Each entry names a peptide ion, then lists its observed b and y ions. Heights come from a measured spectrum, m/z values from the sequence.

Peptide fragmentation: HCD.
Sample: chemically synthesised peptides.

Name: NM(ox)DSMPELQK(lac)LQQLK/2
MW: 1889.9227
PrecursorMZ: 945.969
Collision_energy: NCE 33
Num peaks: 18
147.1128 10 y1
260.1969 7 y2
262.0856 27 b2
377.1125 14 b3
388.2554 4 y3
464.1446 25 b4
516.3140 9 y4
595.1851 3 b5
629.3981 15 y5
648.8797 7 y10^2
829.5142 14 y6
957.5728 9 y7
1070.6569 12 y8
1199.6995 5 y9
1296.7522 100 y10
1427.7926 10 y11
1514.8247 5 y12
1629.8517 8 y13

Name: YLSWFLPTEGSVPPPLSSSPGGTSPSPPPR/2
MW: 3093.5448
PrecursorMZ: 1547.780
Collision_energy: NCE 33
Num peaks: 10
175.1190 23 y1
277.1547 9 b2
466.2773 19 y4
697.3344 9 b5
809.4152 19 y17^2
810.4185 13 b6
857.9416 28 y18^2
1049.5375 17 y11
1617.8231 19 y17
1714.8759 100 y18

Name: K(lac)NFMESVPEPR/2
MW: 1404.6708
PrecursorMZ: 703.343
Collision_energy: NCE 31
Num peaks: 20
175.1190 29 y1
272.1717 81 y2
299.1714 5 y5^2
315.1663 87 b2
401.2143 6 y3
405.1786 2 b6^2
462.2347 64 b3
498.2671 100 y4
546.2631 1 y9^2
593.2752 6 b4
597.3355 14 y5
616.2868 3 b10^2
684.3675 45 y6
722.3178 2 b5
809.3498 1 b6
813.4101 52 y7
908.4182 5 b7
944.4506 52 y8
1091.5190 62 y9
1205.5619 19 y10

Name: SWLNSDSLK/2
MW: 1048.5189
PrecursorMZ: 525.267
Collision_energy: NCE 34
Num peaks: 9
147.1128 21 y1
260.1969 13 y2
274.1186 60 b2
347.2289 14 y3
387.2027 3 b3
462.2558 5 y4
549.2878 12 y5
663.3308 50 y6
776.4149 100 y7

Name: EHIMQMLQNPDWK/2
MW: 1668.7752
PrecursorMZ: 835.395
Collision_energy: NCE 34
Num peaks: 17
147.1128 7 y1
267.1088 91 b2
333.1921 4 y2
380.1928 34 b3
448.2191 5 y3
545.2719 6 y4
580.2819 7 y9^2
639.2919 2 b5
659.3148 2 y5
770.3324 2 b6
787.3734 1 y6
900.4574 2 y7
1031.4979 2 y8
1125.5179 1 b9
1159.5564 100 y9
1290.5969 2 y10
1337.5977 1 b11

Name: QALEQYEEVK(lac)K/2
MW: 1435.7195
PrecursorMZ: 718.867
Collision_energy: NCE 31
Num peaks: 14
147.1128 71 y1
200.1030 62 b2
313.1870 51 b3
347.2289 100 y2
446.2973 22 y3
498.2558 1 y7^2
575.3399 20 y4
704.3825 40 y5
867.4458 56 y6
991.4367 3 b8
995.5044 26 y7
1124.5470 40 y8
1237.6311 27 y9
1308.6682 6 y10

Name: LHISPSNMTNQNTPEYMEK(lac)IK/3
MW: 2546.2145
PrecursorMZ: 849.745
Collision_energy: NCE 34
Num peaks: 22
147.1128 16 y1
251.1503 93 b2
260.1969 10 y2
364.2343 35 b3
451.2664 23 b4
460.3130 21 y3
555.2810 18 y8^2
589.3555 16 y4
612.2955 3 b11^2
720.3961 17 y5
749.3940 22 b7
832.8885 3 b15^2
880.4346 15 b8
883.4594 31 y6
981.4822 14 b9
1012.5020 15 y7
1095.5251 10 b10
1109.5547 100 y8
1210.6024 13 y9
1223.5837 7 b11
1324.6454 15 y10
1337.6267 5 b12

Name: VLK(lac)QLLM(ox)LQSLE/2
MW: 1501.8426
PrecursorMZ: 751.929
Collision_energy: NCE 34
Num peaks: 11
148.0604 74 y1
213.1598 58 b2
261.1445 73 y2
413.2758 85 b3
457.7726 47 b7^2
541.3344 57 b4
654.4185 100 b5
702.3943 47 y11^2
767.5026 77 b6
914.5380 98 b7
1027.6221 28 b8

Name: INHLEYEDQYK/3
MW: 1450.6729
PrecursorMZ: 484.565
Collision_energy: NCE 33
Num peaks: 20
147.1128 40 y1
183.1002 1 b3^2
228.1343 12 b2
277.1345 1 y4^2
304.1635 5 b5^2
310.1761 54 y2
365.1932 100 b3
423.1874 3 y6^2
438.2347 23 y3
450.2165 1 b7^2
478.2773 25 b4
553.2617 67 y4
607.3198 54 b5
612.7802 10 y9^2
669.8017 10 y10^2
682.3043 53 y5
770.3832 12 b6
845.3676 40 y6
974.4102 24 y7
1087.4943 26 y8

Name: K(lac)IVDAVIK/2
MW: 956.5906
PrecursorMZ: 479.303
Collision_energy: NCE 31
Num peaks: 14
147.1128 52 y1
260.1969 35 y2
273.1683 1 y5^2
314.2074 28 b2
359.2653 4 y3
413.2758 8 b3
430.3024 18 y4
528.3028 4 b4
545.3293 17 y5
599.3399 8 b5
644.3978 100 y6
698.4083 6 b6
757.4818 21 y7
811.4924 1 b7

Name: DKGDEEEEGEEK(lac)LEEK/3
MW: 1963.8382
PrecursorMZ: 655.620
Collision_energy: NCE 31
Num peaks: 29
147.1128 84 y1
203.1026 3 y3^2
244.1292 84 b2
276.1554 67 y2
301.1506 46 b3
359.7027 11 y5^2
402.1563 17 b7^2
405.1980 64 y3
416.1776 32 b4
424.2240 13 y6^2
488.7453 1 y7^2
517.2560 8 y8^2
518.2820 100 y4
545.2202 41 b5
674.2628 75 b6
718.3981 73 y5
724.2890 2 b12^2
780.8310 1 b13^2
803.3054 79 b7
845.3523 1 b14^2
847.4407 79 y6
932.3480 7 b8
976.4833 31 y7
989.3694 30 b9
1033.5048 95 y8
1118.4120 15 b10
1162.5474 16 y9
1247.4546 15 b11
1447.5707 7 b12

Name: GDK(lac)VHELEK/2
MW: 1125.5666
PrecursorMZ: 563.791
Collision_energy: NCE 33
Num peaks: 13
147.1128 100 y1
173.0557 22 b2
276.1554 40 y2
373.1718 33 b3
377.7083 37 y6^2
389.2395 45 y3
477.7664 48 y7^2
609.2991 6 b5
738.3417 56 b6
754.4094 98 y6
851.4258 19 b7
954.5255 27 y7
980.4683 17 b8